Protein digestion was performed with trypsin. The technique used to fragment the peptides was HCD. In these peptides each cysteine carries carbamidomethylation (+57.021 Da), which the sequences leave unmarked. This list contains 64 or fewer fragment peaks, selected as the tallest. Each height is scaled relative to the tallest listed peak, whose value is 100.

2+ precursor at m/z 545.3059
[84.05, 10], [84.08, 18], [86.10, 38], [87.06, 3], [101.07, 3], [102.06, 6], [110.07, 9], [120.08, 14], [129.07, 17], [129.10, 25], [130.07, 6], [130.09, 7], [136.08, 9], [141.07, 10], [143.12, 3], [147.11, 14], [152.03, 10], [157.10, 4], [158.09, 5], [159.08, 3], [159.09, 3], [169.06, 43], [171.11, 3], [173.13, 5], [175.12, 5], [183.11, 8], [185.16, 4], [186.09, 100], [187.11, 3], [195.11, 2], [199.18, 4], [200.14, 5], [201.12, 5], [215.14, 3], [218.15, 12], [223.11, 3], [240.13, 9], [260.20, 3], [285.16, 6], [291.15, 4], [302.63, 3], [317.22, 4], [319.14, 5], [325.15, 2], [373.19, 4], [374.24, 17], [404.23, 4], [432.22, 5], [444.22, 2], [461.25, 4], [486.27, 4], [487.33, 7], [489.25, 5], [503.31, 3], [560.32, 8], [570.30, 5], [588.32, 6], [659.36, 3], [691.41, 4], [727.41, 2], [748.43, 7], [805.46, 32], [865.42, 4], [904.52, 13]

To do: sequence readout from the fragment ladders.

Neutral precursor mass: 1088.597 Da, from m/z 545.3059 at charge 2+.

y series, C-terminal end first, starting from the mass of water plus a proton (19.018):
y1 147.11: +128.09 = K
y2 218.15: +71.04 = A
y3 317.22: +99.07 = V
y4 374.24: +57.02 = G
y5 487.33: +113.09 = L/I
y7 691.41: +204.08 = tentatively F + G, order unknown
y8 748.43: +57.02 = G
y9 805.46: +57.03 = G
y10 904.52: +99.06 = V
From the final y ion to the full peptide (MH+): 185.08 = tentatively A + N, or G + Q, order unknown

Starting from a proton (1.007), the b series reads from the N-terminus:
b2 186.09: +185.08 = tentatively A + N, or G + Q, order unknown
b3 285.16: +99.07 = V

From these steps alone: [185.08]VGG[204.08]LGVAK. L stands for leucine or isoleucine, which have the same mass.

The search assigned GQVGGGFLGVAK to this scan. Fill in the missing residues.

- GQ: calculated 185.080, observed 185.08
- GF: calculated 204.090, observed 204.08
The whole peptide comes to 1088.598 Da, against 1088.597 measured.

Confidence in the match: 0.99
Matched peaks: 186.09 b2; 169.06 b2-NH3; 86.10 immonium L/I; 805.46 y9; 129.10 y1-H2O; 84.08 immonium K-NH3; 374.24 y4; 120.08 immonium F; 147.11 y1; 904.52 y10; 218.15 y2; 84.05 immonium Q-NH3; 748.43 y8; 130.09 y1-NH3; 487.33 y5; 285.16 b3; 158.09 a2; 201.12 y2-NH3; 319.14 internal GGGF; 200.14 y2-H2O; 157.10 internal VG; 691.41 y7; 317.22 y3; 101.07 immonium Q; 171.11 internal LG; 143.12 internal LG-CO; 325.15 b4-NH3